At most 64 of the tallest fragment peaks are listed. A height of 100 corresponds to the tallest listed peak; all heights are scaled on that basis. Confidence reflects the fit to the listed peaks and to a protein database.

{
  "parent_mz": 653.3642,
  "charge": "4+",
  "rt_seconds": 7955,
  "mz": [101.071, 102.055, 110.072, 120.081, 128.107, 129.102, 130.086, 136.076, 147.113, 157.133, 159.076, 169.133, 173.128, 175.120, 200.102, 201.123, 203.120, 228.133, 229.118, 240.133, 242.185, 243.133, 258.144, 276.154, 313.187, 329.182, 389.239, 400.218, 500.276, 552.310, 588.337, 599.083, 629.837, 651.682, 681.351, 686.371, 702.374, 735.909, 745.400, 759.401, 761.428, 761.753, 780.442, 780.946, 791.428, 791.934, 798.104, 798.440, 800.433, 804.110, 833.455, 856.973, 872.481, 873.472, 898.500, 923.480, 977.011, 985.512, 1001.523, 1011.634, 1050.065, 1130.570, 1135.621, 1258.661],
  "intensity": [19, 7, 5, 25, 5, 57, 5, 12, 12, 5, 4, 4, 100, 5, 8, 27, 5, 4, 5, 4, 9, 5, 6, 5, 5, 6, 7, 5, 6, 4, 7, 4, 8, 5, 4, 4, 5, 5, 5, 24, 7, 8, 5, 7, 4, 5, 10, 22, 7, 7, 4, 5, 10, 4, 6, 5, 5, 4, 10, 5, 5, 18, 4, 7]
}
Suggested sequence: TVQALKQEIEVLKEEIGNAQLEK, probability 99%
Modified residues: none
Calculated mass: 2609.4276 Da
Precursor error: +0.0 ppm
Matched intensity: 72%
Taxon: Mus musculus
Neutral mass: 2609.428 Da
Fragment matches: {"imm Q": 101.07, "imm E": 102.06, "y1-H2O": 129.10, "y1-NH3": 130.09, "y1": 147.11, "a2": 173.13, "internal QA": 200.10, "b2": 201.12, "internal VQ": 228.13, "internal EV": 229.12, "internal LK": 242.19, "internal EI": 243.13, "y2-H2O": 258.14, "y2": 276.15, "internal QAL": 313.19, "b3": 329.18, "y3": 389.24, "b4": 400.22, "y4-NH3": 500.28, "y5": 588.34, "y11²⁺": 629.84, "y12²⁺": 686.37, "y6": 702.37, "y13²⁺": 735.91, "y7": 759.40, "y20³⁺": 761.43, "y14-H2O²⁺": 791.43, "y14-H2O²⁺ M+1": 791.93, "y14²⁺": 800.43, "y21³⁺": 804.11, "y15²⁺": 856.97, "y8": 872.48, "b8": 898.50, "y17-NH3²⁺": 977.01, "y17²⁺": 985.51, "y9": 1001.52, "y10": 1130.57, "y11": 1258.66}

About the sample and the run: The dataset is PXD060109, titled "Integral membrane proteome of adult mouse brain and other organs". Taxonomy: Mus musculus. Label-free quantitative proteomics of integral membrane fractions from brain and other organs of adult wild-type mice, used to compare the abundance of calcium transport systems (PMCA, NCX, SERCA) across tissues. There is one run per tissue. Sample details: genotype: wild type; material: heart; extract: integral membrane fraction (carbonate-extracted); time: adult. Protein cleavage by trypsin.